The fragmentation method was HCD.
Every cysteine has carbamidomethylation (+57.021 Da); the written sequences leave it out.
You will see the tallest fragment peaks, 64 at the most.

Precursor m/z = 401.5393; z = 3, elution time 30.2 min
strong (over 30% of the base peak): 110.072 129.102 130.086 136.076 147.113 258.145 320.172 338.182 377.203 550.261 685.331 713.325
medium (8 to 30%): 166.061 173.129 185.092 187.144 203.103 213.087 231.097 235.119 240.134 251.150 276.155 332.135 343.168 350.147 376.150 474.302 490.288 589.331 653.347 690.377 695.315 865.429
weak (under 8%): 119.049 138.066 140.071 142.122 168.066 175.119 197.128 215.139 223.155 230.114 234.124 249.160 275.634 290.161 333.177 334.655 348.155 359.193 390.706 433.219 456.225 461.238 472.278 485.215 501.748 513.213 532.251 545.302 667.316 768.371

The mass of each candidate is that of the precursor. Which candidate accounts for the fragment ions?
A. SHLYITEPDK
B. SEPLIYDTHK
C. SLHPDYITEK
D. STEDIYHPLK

C, i.e. SLHPDYITEK.

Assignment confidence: high, 99%
What each peak is: 110.072 = imm H | 129.102 = y1-H2O+ | 130.086 = y1-NH3+ | 136.076 = imm Y | 147.113 = y1+ | 173.129 = a2+ | 185.092 = int. PD-CO | 187.144 = int. IT-CO | 197.128 = int. IT-H2O | 203.103 = int. TE-CO | 213.087 = int. PD | 215.139 = int. IT | 223.155 = int. LH-CO | 231.097 = int. TE | 235.119 = int. HP | 251.150 = int. LH | 258.145 = y2-H2O+ | 275.634 = b5++ | 276.155 = y2+ | 320.172 = b3-H2O+ | 338.182 = b3+ | 350.147 = int. HPD | 359.193 = y3-H2O+ | 376.150 = int. PDY | 377.203 = y3+ | 433.219 = y7++ | 472.278 = y4-H2O+ | 490.288 = y4+ | 501.748 = y8++ | 513.213 = int. HPDY | 532.251 = b5-H2O+ | 550.261 = b5+ | 653.347 = y5+ | 685.331 = a6+ | 695.315 = b6-H2O+ | 713.325 = b6+ | 768.371 = y6+ | 865.429 = y7+